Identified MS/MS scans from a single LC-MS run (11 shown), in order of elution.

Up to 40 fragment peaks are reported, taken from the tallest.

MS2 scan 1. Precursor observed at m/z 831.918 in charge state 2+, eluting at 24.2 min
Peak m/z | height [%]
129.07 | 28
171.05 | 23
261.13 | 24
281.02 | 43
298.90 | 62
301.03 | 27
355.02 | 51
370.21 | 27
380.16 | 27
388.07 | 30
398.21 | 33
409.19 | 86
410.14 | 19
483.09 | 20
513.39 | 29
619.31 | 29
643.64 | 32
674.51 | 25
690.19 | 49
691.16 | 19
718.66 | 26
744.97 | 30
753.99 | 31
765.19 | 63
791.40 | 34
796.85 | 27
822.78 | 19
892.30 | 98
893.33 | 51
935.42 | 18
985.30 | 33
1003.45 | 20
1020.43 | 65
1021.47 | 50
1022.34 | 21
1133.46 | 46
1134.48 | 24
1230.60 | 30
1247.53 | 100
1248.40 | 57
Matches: {"AGTSVNLQTTATQEGGK": 0.99}
Mods: none
Formula: C67H115N21O28
Bonds covered: 10 of 16
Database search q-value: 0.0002
Peaks accounted for:
y3	261.13
y6	619.31
y7	690.19
y8	791.40
y9	892.30
y10	1020.43
y11	1133.46
y12	1247.53
y16 2+	796.85
b2	129.07
y10-NH3	1003.45
y12-NH3	1230.60
b5-H2O	398.21
b6-NH3	513.39
precursor-H2O 2+	822.78
y7 isotope	691.16
y9 isotope	893.33
y10 isotope	1021.47
y11 isotope	1134.48
y12 isotope	1248.40

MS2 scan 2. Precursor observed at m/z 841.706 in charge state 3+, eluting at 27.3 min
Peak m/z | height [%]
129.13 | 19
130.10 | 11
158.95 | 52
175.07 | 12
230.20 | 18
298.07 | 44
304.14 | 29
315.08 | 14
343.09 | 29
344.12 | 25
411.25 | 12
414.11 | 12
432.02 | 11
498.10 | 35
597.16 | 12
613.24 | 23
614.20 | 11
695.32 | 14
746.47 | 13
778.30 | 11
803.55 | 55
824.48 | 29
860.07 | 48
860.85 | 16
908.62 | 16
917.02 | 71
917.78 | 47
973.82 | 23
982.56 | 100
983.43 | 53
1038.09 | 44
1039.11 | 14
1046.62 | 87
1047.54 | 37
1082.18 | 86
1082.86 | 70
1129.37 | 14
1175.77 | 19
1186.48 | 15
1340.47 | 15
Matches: {"SSWAQMNINSNNQSGTNNRDER": 0.90}
Mods: none
Formula: C98H155N37O40S
Bonds covered: 7 of 21
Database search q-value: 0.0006
Peaks accounted for:
y2	304.14
y13 2+	746.47
y13 3+	498.10
y15 2+	860.07
y16 2+	917.02
y17 2+	982.56
y18 2+	1046.62
y19 2+	1082.18
b4	432.02
b3-H2O	343.09
b4-H2O	414.11
y1 or b2	175.07
y14 2+ or y6	803.55
y17-H2O 2+ or y17-NH3 2+	973.82
imm. W	158.95

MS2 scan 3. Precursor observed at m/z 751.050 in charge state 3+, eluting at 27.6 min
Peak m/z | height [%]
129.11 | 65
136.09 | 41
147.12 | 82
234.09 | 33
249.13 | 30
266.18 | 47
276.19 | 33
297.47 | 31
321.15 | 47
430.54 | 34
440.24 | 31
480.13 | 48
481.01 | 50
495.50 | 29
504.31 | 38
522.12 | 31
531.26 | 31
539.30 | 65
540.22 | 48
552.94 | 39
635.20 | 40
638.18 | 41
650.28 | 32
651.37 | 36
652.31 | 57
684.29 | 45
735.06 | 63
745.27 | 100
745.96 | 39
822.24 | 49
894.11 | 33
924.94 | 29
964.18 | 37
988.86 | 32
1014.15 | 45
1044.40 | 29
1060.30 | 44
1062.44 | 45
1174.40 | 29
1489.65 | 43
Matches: {"KPVSTHLPFALTHSSAGDEEK": 0.99}
Mods: none
Formula: C99H155N27O33
Bonds covered: 10 of 20
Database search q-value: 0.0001
Peaks accounted for:
y1	147.12
y2	276.19
y7	735.06
y8	822.24
y9 2+	480.13
y10	1060.30
y18 2+	964.18
y20 2+	1062.44
b6	650.28
b9 2+	504.31
b19 2+	988.86
b11-NH3	1174.40
b20-NH3 2+ or b20-H2O 2+	1044.40

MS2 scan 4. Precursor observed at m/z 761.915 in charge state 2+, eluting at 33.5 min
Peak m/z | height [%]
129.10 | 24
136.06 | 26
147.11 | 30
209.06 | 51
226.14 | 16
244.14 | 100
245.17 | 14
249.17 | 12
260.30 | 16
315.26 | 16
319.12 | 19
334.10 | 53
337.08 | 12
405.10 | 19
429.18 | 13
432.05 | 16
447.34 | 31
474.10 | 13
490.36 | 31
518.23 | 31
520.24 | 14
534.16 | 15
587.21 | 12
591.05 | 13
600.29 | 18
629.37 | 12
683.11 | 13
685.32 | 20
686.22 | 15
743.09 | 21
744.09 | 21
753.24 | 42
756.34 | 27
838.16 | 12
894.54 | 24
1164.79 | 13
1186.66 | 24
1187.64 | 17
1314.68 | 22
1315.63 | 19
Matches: {"HAQTEEVVVGNVIK": 0.90}
Mods: none
Formula: C66H111N19O22
Bonds covered: 5 of 13
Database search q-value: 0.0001
Peaks accounted for:
y1	147.11
y2	260.30
y6	629.37
y11	1186.66
y12	1314.68
b2	209.06
b3	337.08
b8	894.54
y1-H2O	129.10
b3-H2O	319.12
precursor-H2O 2+	753.24
y11 isotope	1187.64
y12 isotope	1315.63

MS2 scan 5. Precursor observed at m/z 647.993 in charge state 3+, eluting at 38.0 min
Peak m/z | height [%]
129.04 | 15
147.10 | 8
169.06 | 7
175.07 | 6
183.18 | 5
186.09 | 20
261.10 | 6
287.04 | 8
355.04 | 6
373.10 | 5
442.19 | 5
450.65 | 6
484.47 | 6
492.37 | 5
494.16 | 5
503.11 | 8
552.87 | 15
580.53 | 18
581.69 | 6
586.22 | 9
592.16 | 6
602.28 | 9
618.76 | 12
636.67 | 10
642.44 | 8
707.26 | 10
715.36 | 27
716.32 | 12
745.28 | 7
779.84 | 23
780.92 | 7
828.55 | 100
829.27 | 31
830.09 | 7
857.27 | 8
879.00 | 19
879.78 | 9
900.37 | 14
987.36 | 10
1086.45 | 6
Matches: {"ANTPEQSRLAELEEQAR": 0.90}
Mods: none
Formula: C79H132N26O31
Bonds covered: 7 of 16
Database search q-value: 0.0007
Peaks accounted for:
y1	175.07
y4	503.11
y6	745.28
y6 2+	373.10
y12 2+	715.36
y13 2+	779.84
y14 2+	828.55
y14 3+	552.87
y15 2+	879.00
y15 3+	586.22
b2	186.09
b3	287.04
y7-NH3	857.27
b2-NH3	169.06

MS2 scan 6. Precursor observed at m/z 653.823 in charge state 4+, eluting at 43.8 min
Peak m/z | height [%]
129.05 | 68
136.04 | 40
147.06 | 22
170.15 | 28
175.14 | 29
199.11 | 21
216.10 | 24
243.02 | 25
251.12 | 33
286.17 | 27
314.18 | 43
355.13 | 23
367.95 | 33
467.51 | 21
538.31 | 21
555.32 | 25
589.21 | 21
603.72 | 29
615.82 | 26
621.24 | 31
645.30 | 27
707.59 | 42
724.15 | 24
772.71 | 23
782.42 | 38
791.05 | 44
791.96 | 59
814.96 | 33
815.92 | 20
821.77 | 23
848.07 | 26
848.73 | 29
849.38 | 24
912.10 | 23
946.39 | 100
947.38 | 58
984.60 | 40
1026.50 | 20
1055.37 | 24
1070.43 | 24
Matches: {"QSNSEVSSVIYNPHTSLSIEHQR": 0.90}
Mods: none
Formula: C110H174N34O40
Bonds covered: 5 of 22
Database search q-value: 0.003
Peaks accounted for:
y1	175.14
y9	1070.43
y14 2+	848.07
y17 2+	984.60
b2	216.10
b6	645.30
y2-NH3	286.17
b2-NH3	199.11
imm. Y	136.04

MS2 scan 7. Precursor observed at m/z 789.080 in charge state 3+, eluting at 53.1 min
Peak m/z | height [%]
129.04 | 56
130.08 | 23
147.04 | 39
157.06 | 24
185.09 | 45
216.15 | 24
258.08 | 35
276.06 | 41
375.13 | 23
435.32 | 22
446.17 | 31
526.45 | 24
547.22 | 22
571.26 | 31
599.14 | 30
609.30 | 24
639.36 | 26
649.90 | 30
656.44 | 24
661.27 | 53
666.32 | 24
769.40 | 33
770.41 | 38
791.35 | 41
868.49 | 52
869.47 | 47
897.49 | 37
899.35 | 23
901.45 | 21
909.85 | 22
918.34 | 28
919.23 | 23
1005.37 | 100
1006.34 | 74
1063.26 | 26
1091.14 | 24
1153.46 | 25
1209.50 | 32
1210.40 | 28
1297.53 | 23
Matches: {"IALKETLVGGSSGFSQENTAVEK": 0.99}
Mods: none
Formula: C102H169N27O37
Bonds covered: 13 of 22
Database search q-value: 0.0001
Peaks accounted for:
y1	147.04
y2	276.06
y3	375.13
y4	446.17
y5	547.22
y6	661.27
y8	918.34
y9	1005.37
y11	1209.50
y21 2+	1091.14
b2	185.09
b6	656.44
b7	769.40
b8	868.49
b18 2+	909.85
y1-H2O	129.04
y2-H2O	258.08
b6-NH3	639.36
b11-H2O 2+	526.45
a2	157.06
y9 isotope	1006.34
y11 isotope	1210.40

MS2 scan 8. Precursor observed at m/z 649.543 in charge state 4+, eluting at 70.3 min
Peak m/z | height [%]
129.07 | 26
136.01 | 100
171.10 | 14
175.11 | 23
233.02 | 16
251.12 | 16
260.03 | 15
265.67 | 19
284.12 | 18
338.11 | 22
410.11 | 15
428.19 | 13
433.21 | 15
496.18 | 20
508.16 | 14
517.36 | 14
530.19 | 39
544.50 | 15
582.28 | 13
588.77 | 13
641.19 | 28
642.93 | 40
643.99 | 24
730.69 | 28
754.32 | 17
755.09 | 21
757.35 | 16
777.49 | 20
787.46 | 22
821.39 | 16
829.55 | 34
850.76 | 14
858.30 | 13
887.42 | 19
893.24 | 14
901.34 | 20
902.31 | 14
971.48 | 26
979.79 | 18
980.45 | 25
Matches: {"YDSDGVWDPEKWHSSLYPNSGR": 0.90}
Mods: none
Formula: C116H159N31O38
Bonds covered: 7 of 21
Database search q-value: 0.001
Peaks accounted for:
y1	175.11
y4	433.21
y5	530.19
y5 2+	265.67
y8	893.24
y9	980.45
y14 2+	829.55
y16 2+	979.79
a2	251.12
a3	338.11
imm. Y	136.01

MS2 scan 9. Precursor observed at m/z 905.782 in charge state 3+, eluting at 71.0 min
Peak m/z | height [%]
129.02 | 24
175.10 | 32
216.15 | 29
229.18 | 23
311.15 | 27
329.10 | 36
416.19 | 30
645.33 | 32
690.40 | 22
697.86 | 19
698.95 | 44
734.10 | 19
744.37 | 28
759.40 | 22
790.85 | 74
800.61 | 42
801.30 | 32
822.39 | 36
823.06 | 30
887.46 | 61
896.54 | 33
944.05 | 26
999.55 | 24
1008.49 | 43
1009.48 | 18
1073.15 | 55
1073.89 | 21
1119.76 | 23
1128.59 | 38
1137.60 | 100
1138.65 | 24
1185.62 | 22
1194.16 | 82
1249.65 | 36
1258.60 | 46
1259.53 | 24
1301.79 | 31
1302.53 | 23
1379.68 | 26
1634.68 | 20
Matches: {"ISQLEEELEEEQGNTELVNDRLK": 0.99}
Mods: none
Formula: C113H187N31O46
Bonds covered: 12 of 22
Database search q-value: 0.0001
Peaks accounted for:
y3	416.19
y5	645.33
y6	744.37
y11	1258.60
y14 2+	823.06
y15 2+	887.46
y16 2+	944.05
y17 2+	1008.49
y18 2+	1073.15
y19 2+	1137.60
y20 2+	1194.16
y22 2+	1301.79
b3	329.10
y1-H2O	129.02
y17-H2O 2+	999.55
y19-H2O 2+	1128.59
b3-H2O	311.15
a7	801.30
y11 isotope	1259.53

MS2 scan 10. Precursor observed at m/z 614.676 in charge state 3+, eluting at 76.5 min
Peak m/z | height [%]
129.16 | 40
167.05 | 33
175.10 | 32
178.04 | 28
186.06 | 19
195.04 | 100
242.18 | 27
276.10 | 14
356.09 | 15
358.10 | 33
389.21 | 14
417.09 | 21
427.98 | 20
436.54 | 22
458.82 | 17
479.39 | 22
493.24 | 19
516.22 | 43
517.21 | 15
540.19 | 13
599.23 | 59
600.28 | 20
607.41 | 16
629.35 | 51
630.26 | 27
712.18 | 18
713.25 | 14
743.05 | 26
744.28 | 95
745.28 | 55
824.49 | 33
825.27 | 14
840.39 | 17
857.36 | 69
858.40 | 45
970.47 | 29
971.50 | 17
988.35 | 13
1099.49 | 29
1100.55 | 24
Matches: {"GHYTVGKEIIDLVLER": 0.99}
Mods: none
Formula: C83H136N22O25
Bonds covered: 10 of 15
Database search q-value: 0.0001
Peaks accounted for:
y1	175.10
y3	417.09
y4	516.22
y5	629.35
y6	744.28
y7	857.36
y8	970.47
y9	1099.49
y13 2+	743.05
y14 2+	824.49
b2	195.04
b3	358.10
b8 2+	436.54
b9 2+	493.24
b11 2+	607.41
y7-NH3	840.39
b5-H2O	540.19
a2	167.05
y4 isotope	517.21
y5 isotope	630.26
y6 isotope	745.28
y7 isotope	858.40
y8 isotope	971.50
y9 isotope	1100.55

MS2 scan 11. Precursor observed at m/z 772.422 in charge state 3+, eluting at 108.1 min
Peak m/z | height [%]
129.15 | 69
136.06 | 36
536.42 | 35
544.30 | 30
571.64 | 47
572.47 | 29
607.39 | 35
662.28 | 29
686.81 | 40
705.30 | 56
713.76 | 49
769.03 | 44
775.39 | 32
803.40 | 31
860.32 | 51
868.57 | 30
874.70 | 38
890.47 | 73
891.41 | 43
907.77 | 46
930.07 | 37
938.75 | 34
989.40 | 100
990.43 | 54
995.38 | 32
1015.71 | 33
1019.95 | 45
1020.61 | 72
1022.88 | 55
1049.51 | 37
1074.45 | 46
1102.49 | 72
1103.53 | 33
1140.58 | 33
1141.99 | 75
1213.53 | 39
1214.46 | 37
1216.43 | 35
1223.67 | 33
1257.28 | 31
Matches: {"KTPESFLGPNAALVDLDSLISK": 0.99}
Mods: none
Formula: C104H171N25O34
Bonds covered: 10 of 21
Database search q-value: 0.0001
Peaks accounted for:
y6	662.28
y7	775.39
y8	890.47
y9	989.40
y10	1102.49
y19 2+	995.38
b7	803.40
b8	860.32
b10 2+	536.42
b11 2+	571.64
b12	1213.53
b12 2+	607.39
b14 2+	713.76
y8 isotope	891.41
y9 isotope	990.43
y10 isotope	1103.53
b12 isotope	1214.46

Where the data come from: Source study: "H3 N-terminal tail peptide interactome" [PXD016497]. The material is from Xenopus laevis. The sample: material: egg extract; extract: biotinylated H3.3 N-terminal tail peptide pull-down, streptavidin beads. Cleaved with trypsin. The spectra come from Orbitrap Fusion, and fragmentation was by HCD. Expect fragment mass errors of up to 0.5 m/z.